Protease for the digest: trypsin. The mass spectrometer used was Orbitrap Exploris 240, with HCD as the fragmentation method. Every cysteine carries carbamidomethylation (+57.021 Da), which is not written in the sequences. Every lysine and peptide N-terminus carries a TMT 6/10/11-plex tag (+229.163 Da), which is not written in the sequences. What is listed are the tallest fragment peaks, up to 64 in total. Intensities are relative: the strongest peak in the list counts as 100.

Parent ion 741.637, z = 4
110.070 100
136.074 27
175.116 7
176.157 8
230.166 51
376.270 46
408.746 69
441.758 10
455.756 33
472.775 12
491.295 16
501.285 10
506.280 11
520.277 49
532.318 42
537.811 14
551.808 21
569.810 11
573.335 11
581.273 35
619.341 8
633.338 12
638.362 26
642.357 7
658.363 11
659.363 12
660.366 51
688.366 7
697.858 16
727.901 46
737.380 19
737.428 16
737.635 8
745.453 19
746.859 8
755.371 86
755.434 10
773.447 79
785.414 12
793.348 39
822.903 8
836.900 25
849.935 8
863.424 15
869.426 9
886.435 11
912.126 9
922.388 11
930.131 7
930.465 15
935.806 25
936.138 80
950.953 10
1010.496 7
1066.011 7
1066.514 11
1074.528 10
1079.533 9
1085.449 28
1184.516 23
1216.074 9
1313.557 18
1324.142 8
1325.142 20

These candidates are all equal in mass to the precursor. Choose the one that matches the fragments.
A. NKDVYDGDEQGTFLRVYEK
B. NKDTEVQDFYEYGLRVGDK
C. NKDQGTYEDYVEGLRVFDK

Option C, NKDQGTYEDYVEGLRVFDK. The matched b and y ions number 4 for A, 7 for B and 21 for C.

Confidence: 99%
What each peak is:
* 376.270 = y1
* 491.295 = y2
* 638.362 = y3
* 737.428 = y4
* 532.318 = y7++
* 727.901 = y10++
* 785.414 = y11++
* 849.935 = y12++
* 1010.496 = y15++
* 1074.528 = y16++
* 408.746 = b3++
* 472.775 = b4++
* 501.285 = b5++
* 551.808 = b6++
* 633.338 = b7++
* 697.858 = b8++
* 755.371 = b9++
* 836.900 = b10++
* 886.435 = b11++
* 950.953 = b12++
* 863.424 = b18+++
* 1066.011 = y16-NH3++
* 746.859 = b9-NH3++
* 737.380 = p-NH3++++
* 658.363 = internal KDQG
* 136.074 = imm Y
* 230.166 = whole tag
* 737.635 = p-NH3++++ isotope
* 1066.514 = y16-NH3++ isotope